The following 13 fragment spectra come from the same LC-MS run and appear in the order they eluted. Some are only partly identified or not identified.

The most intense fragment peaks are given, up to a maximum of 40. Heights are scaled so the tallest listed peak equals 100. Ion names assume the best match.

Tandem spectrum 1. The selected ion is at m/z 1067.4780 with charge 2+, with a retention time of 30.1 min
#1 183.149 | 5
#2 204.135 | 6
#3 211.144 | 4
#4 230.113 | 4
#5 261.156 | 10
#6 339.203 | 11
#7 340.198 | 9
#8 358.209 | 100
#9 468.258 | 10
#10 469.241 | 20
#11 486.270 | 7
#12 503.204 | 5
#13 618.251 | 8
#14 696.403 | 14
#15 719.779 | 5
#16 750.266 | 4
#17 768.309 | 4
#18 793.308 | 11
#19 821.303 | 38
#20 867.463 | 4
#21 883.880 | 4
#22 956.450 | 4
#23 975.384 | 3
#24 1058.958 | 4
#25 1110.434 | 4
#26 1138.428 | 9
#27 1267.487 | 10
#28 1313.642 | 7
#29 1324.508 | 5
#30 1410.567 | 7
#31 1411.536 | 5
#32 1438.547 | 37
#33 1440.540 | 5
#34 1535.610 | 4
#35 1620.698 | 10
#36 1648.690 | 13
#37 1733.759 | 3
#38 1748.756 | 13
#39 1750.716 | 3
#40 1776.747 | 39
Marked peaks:
int PI-28: 183.149
y2: 204.135
int PI: 211.144
y3: 261.156
int PIQ: 339.203
y4-18: 340.198
y4: 358.209
y5-17: 469.241
y5: 486.270
b3: 503.204
int PGYEGN: 618.251
y7: 696.403
b12^2: 719.779
b5: 750.266
b13^2: 768.309
a6: 793.308
b6: 821.303
y9: 867.463
b8: 975.384
parent-17^2: 1058.958
b10: 1267.487
y13: 1313.642
b11: 1324.508
b12: 1438.547
b13: 1535.610
a14: 1620.698
b14: 1648.690
a15: 1748.756
b15: 1776.747
Ranking:
1. (+57.02)-RC(+57.02)ESC(+57.02)APGYEGNPIQPGGK [60%]
2. RC(+57.02)E(+57.02)SC(+57.02)APGYEGNPIQPGGK [10%]
3. anything else [30%]

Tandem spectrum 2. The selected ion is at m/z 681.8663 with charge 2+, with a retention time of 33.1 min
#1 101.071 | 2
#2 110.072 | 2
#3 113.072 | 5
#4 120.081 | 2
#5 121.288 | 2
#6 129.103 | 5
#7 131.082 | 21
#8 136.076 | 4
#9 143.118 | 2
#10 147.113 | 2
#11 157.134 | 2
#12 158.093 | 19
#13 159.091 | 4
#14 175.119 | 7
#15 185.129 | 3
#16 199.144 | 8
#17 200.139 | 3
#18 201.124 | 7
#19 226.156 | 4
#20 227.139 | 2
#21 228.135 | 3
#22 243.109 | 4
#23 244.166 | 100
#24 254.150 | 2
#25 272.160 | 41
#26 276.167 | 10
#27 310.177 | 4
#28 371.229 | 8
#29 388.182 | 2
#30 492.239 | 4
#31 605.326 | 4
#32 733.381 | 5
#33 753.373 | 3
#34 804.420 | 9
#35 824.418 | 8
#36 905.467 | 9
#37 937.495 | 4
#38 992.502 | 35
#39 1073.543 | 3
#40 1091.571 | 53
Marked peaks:
Imm-Q: 101.071
a1: 131.082
y1-17: 158.093
y1: 175.119
int IS: 201.124
a2: 244.166
b2-18: 254.150
b2: 272.160
y2: 276.167
b3: 371.229
y3-17: 388.182
y4: 492.239
y5: 605.326
y6: 733.381
y7: 804.420
y8: 905.467
y9: 992.502
y10: 1091.571
Ranking:
1. (+57.02)-TIVSTAQISETR [50%]
2. anything else [50%]

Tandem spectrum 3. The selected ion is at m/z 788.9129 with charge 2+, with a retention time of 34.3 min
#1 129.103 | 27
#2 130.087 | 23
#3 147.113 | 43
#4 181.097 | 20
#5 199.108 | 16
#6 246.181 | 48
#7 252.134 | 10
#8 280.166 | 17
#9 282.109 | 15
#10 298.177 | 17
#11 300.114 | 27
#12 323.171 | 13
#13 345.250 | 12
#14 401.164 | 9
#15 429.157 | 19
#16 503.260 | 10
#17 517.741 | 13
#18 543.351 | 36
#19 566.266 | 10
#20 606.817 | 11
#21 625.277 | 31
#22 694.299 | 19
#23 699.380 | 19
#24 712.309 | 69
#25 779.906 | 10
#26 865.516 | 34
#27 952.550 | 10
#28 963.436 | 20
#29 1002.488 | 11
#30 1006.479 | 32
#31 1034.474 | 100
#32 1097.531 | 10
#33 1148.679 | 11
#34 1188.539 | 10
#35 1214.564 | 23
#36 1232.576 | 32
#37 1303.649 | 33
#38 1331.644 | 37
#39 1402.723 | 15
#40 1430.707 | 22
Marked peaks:
y1-18: 129.103
y1-17: 130.087
y1: 147.113
int PT-18: 181.097
int PT: 199.108
y2: 246.181
int PPG: 252.134
int PTV-18: 280.166
int PTV: 298.177
b2: 300.114
int PPGA: 323.171
y3: 345.250
a3: 401.164
b3: 429.157
b10^2: 517.741
y5: 543.351
b11^2: 566.266
b5: 625.277
b6-18: 694.299
b6: 712.309
parent-18^2: 779.906
y9: 865.516
y10: 952.550
b9: 963.436
a10: 1006.479
b10: 1034.474
y12: 1148.679
b12-18: 1214.564
b12: 1232.576
a13: 1303.649
b13: 1331.644
a14: 1402.723
b14: 1430.707
Ranking:
1. C(+39.99)REPVSPPGAPTVVK [75%]
2. anything else [25%]

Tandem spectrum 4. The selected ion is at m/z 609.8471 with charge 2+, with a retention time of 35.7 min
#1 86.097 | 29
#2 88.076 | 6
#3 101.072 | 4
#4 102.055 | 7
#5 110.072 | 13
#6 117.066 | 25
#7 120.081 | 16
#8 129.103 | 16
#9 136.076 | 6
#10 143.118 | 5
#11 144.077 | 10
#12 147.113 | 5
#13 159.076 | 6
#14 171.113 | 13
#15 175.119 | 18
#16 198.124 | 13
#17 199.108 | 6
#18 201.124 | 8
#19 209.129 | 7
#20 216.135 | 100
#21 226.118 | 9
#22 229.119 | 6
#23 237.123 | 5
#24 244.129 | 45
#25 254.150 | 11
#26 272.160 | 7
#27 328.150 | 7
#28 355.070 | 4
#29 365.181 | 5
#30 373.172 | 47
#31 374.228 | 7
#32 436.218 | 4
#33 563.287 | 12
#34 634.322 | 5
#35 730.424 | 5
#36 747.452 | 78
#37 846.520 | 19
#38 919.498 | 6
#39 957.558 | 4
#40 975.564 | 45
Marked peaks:
Imm-L/I: 86.097
Imm-E: 102.055
a1: 117.066
Imm-F: 120.081
y1: 175.119
int VE-28: 201.124
a2: 216.135
b2-18: 226.118
int VE: 229.119
b2: 244.129
b3: 373.172
y6^2: 374.228
y6-17: 730.424
y6: 747.452
y7: 846.520
y8-18: 957.558
y8: 975.564
Ranking:
1. (+57.02)-SVEVPSFLKR [35%]
2. anything else [65%]

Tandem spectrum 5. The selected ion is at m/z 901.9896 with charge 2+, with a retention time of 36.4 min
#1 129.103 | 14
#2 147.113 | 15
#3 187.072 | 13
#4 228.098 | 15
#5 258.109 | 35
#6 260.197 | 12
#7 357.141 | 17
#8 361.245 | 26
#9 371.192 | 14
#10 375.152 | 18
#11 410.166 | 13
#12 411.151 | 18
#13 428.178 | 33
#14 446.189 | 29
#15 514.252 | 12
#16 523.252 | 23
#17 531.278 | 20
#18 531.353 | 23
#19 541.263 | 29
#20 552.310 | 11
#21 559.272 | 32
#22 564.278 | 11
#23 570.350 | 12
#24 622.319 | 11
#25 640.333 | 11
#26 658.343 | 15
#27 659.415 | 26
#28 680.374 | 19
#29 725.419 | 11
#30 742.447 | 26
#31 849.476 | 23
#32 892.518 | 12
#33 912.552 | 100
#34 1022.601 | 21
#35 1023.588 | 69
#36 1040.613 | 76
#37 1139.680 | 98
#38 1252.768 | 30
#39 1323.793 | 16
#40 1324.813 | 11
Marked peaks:
y1-18: 129.103
y1: 147.113
b3-18: 228.098
int GEA: 258.109
y2: 260.197
b4-18: 357.141
y3: 361.245
int GEAL: 371.192
b4: 375.152
b5-18: 428.178
b5: 446.189
a6: 531.278
y5: 531.353
b6-18: 541.263
b6: 559.272
b7-18: 640.333
b7: 658.343
y7: 659.415
y17-18^2: 849.476
Ranking:
1. STGEALVQGLM(+57.02)GAAVTLK [70%]
2. anything else [30%]

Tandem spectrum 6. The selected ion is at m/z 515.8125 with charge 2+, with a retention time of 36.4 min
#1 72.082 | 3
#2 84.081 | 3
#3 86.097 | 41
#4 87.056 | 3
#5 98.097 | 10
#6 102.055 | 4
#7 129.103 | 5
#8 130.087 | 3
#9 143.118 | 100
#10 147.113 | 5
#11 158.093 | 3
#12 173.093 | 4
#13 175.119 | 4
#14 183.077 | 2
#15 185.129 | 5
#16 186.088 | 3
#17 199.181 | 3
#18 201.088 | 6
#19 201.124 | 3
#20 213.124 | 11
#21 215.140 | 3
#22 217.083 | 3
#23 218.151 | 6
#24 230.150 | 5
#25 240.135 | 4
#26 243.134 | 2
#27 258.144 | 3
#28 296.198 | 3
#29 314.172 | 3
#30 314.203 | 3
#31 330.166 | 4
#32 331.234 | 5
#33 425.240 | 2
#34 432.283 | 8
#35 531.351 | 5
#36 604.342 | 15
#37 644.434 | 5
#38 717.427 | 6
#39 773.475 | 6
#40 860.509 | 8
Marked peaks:
Imm-V: 72.082
Imm-K-17: 84.081
Imm-L/I: 86.097
Imm-E: 102.055
y1-18: 129.103
y1-17: 130.087
a1: 143.118
y1: 147.113
int LA: 185.129
y2-17: 201.124
int TL: 215.140
int SE: 217.083
y2: 218.151
a2: 230.150
b2-18: 240.135
int EI: 243.134
b2: 258.144
int SEI: 330.166
y3: 331.234
y4: 432.283
y5: 531.351
y6: 644.434
y7: 773.475
y8: 860.509
Ranking:
1. (+57.02)-LSEIVTLAK [90%]

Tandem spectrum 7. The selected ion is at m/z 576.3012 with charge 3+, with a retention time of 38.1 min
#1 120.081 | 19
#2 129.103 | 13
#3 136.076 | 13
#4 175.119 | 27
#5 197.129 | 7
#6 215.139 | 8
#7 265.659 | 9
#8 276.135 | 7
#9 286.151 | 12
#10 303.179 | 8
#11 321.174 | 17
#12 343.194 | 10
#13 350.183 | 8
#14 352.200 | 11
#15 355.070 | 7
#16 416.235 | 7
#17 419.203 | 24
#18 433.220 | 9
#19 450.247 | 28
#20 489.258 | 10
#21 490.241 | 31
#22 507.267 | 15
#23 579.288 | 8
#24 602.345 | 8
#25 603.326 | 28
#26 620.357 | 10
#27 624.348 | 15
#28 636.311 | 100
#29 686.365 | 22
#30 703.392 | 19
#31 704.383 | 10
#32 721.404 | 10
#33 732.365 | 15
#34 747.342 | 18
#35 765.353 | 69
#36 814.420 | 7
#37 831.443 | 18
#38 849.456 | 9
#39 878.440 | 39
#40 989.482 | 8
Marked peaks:
Imm-F: 120.081
y1: 175.119
int LT-18: 197.129
int LT: 215.139
int FQ: 276.135
y2-17: 286.151
y2: 303.179
b6-18^2: 352.200
b3-17: 419.203
y3-17: 433.220
y3: 450.247
b4-18: 489.258
b4-17: 490.241
b4: 507.267
y4: 579.288
b5-18: 602.345
b5-17: 603.326
b5: 620.357
y5: 636.311
b6-18: 703.392
b6-17: 704.383
b6: 721.404
y6-18: 747.342
y6: 765.353
b7-18: 831.443
b7: 849.456
y7: 878.440
y8-17: 989.482
Ranking:
1. QLH(+57.02)ALTQLEGEFQR [35%]
2. (+57.02)-QLHALTQLEGEFQR [35%]
3. anything else [30%]

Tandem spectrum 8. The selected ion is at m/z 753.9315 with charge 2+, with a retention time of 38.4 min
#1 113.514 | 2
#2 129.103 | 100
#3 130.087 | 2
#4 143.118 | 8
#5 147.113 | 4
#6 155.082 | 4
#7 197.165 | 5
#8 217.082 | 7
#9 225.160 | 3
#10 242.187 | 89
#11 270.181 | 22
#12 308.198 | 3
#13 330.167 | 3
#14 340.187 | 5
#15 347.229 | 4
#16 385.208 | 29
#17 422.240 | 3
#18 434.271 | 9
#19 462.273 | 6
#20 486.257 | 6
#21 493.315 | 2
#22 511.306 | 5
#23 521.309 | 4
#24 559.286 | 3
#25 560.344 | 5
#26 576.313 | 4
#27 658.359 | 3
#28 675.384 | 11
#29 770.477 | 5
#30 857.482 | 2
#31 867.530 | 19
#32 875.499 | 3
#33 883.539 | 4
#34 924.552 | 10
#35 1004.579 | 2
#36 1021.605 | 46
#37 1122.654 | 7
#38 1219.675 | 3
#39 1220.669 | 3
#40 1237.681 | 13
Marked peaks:
a1: 129.103
y1-17: 130.087
y1: 147.113
int PG: 155.082
int DT: 217.082
a2: 242.187
b2: 270.181
int PPI: 308.198
int LDT: 330.167
y3: 347.229
b3: 385.208
int PPIN: 422.240
y8^2: 434.271
int PGPPI: 462.273
b4: 486.257
y10^2: 511.306
int PPINV: 521.309
y5: 560.344
int PGPPIN: 576.313
y7: 770.477
y8: 867.530
y9: 924.552
y10-17: 1004.579
y10: 1021.605
y11: 1122.654
y12-18: 1219.675
y12-18 iso1: 1220.669
y12: 1237.681
Ranking:
1. (+57.02)-VLDTPGPPINVTVK [65%]
2. anything else [35%]

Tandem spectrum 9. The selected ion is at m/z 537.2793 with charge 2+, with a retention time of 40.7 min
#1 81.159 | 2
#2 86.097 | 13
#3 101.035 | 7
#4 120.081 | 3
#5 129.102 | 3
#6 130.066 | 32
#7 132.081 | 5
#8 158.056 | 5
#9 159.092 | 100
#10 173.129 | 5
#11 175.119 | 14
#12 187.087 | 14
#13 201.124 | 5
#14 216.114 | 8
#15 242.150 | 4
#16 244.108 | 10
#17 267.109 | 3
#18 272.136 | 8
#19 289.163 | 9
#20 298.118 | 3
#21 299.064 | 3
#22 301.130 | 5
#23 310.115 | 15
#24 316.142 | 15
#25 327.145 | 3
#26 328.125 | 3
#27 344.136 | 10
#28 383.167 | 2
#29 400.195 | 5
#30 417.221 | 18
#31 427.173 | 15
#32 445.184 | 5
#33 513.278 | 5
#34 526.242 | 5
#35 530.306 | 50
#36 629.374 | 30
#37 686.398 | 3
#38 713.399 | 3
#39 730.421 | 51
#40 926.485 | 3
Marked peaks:
Imm-L/I: 86.097
b1: 101.035
b2: 158.056
Imm-W: 159.092
int TV-28: 173.129
y1: 175.119
int TV: 201.124
int GW-28: 216.114
int IQ: 242.150
int GW: 244.108
y2-17: 272.136
y2: 289.163
a3: 316.142
b3: 344.136
y3-17: 400.195
y3: 417.221
b4-18: 427.173
b4: 445.184
y4-17: 513.278
b5-18: 526.242
y4: 530.306
y5: 629.374
y6-17: 713.399
y6: 730.421
Ranking:
1. (+43.01)-GGWTVIQNR [90%]

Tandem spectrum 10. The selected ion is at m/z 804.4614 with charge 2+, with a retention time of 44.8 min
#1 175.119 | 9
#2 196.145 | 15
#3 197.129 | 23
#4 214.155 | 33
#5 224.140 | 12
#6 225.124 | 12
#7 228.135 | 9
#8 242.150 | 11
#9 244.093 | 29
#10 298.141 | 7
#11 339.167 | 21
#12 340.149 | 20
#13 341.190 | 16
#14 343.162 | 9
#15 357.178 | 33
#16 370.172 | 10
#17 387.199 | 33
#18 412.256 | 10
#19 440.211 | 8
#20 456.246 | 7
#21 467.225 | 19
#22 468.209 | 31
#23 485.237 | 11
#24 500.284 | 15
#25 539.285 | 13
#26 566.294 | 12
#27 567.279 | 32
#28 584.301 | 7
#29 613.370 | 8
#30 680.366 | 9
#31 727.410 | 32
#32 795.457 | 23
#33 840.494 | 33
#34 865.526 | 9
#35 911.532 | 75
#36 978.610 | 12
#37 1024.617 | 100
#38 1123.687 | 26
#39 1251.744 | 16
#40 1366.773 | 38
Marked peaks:
y1: 175.119
a2: 214.155
b2-18: 224.140
b2-17: 225.124
int QV: 228.135
b2: 242.150
int DQ: 244.093
b3-18: 339.167
b3-17: 340.149
int DQV: 343.162
b3: 357.178
y3-17: 370.172
y3: 387.199
int QVIA: 412.256
int LDQV: 456.246
b4-18: 467.225
b4-17: 468.209
b4: 485.237
y4: 500.284
b5-18: 566.294
b5-17: 567.279
b5: 584.301
y5: 613.370
b6-17: 680.366
y6: 727.410
parent-18^2: 795.457
y7: 840.494
y8: 911.532
y9: 1024.617
y10: 1123.687
y11: 1251.744
y12: 1366.773
Ranking:
1. QLDQVIAINLLPS(+27.99)R [90%]

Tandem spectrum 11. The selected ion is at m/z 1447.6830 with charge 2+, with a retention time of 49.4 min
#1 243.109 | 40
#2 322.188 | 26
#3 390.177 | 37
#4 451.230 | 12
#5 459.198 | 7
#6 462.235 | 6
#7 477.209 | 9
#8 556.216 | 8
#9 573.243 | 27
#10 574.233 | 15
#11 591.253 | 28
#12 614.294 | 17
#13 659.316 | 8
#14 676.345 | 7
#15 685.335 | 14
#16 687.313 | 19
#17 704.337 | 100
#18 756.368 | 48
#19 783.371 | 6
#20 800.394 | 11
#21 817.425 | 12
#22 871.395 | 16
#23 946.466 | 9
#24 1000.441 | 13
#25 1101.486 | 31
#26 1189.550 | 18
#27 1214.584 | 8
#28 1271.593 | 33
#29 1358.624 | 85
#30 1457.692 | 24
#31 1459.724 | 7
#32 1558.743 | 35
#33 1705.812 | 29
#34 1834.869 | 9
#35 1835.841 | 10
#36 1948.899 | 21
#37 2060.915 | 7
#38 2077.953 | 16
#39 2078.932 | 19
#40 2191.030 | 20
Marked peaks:
b2: 243.109
y2: 322.188
b3: 390.177
y3: 451.230
b4-18: 459.198
int FSNI: 462.235
b4: 477.209
b5-18: 573.243
b5: 591.253
y4: 614.294
a6: 676.345
y5: 685.335
b6-17: 687.313
b6: 704.337
y6: 756.368
b7-17: 800.394
b7: 817.425
y7: 871.395
b8: 946.466
y8: 1000.441
y9: 1101.486
b10: 1189.550
y11: 1271.593
y12: 1358.624
y13: 1457.692
y14: 1558.743
y15: 1705.812
y16: 1834.869
y17: 1948.899
y18-17: 2060.915
y18: 2077.953
y19: 2191.030
Ranking:
1. (+57.02)-ANFSNILENEFTVSGLTEDAAYEFR [75%]
2. anything else [25%]

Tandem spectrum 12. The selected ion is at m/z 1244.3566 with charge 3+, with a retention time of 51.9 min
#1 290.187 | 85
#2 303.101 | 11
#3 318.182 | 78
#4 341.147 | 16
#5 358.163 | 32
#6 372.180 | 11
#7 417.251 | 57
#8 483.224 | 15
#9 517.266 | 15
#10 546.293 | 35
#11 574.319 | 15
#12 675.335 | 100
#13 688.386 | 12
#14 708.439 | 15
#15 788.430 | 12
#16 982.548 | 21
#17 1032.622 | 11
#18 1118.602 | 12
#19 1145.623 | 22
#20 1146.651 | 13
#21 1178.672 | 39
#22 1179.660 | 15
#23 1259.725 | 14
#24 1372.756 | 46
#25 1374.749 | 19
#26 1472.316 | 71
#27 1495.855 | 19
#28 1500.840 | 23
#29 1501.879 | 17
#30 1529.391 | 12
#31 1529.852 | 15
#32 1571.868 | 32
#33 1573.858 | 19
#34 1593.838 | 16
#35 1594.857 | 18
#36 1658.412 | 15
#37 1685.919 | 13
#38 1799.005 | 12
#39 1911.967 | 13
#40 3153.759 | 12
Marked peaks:
a2: 290.187
b2: 318.182
int PQD: 341.147
int VEE: 358.163
int EEI: 372.180
b3: 417.251
b4: 546.293
y5: 574.319
b5: 675.335
int PVEIIR: 708.439
b6: 788.430
y9: 1032.622
y21^2: 1118.602
y13: 1372.756
y27^2: 1472.316
b12: 1495.855
y16: 1685.919
y17: 1799.005
Ranking:
1. (+57.02)-LFVEEIPVEIIRPPQDILEAPGADVVFLAELNK [40%]
2. anything else [60%]

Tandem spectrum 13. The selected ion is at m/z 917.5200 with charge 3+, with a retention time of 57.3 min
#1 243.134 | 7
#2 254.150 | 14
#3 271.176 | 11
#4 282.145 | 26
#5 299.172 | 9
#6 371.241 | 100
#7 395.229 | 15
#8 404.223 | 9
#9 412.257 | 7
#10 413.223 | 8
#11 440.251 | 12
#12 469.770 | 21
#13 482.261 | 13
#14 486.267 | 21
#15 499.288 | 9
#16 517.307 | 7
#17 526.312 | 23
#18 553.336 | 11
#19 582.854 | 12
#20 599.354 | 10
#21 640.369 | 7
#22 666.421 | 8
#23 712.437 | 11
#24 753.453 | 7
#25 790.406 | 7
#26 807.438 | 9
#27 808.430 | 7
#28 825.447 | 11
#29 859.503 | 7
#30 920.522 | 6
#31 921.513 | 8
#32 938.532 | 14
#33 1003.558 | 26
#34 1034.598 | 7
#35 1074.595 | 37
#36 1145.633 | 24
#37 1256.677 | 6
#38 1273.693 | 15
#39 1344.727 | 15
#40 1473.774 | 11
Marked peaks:
int LE: 243.134
a2: 271.176
b2-17: 282.145
b2: 299.172
y3: 371.241
b3-17: 395.229
b3: 412.257
int PGTAL: 440.251
b4-17: 482.261
y4: 486.267
b4: 499.288
int PGTALI: 553.336
y5: 599.354
y6: 712.437
b8-18: 807.438
b8: 825.447
y7: 859.503
b9-18: 920.522
b9-17: 921.513
b9: 938.532
y9: 1003.558
b10-17: 1034.598
y10: 1074.595
y11: 1145.633
y12: 1273.693
y13: 1344.727
y14: 1473.774
Ranking:
1. (+57.02)-QLLSPGTALILLEAQAASGFLLDPVR [35%]
2. anything else [65%]

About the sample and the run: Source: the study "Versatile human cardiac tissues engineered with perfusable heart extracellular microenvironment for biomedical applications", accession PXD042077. Source organism: Sus scrofa domesticus. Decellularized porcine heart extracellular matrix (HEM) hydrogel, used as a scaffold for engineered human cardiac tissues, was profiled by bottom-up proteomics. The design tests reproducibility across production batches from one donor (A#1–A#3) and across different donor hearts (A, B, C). Sample conditions: material: decellularized heart extracellular matrix hydrogel. Digest: trypsin. Setup: Q Exactive HF, HCD.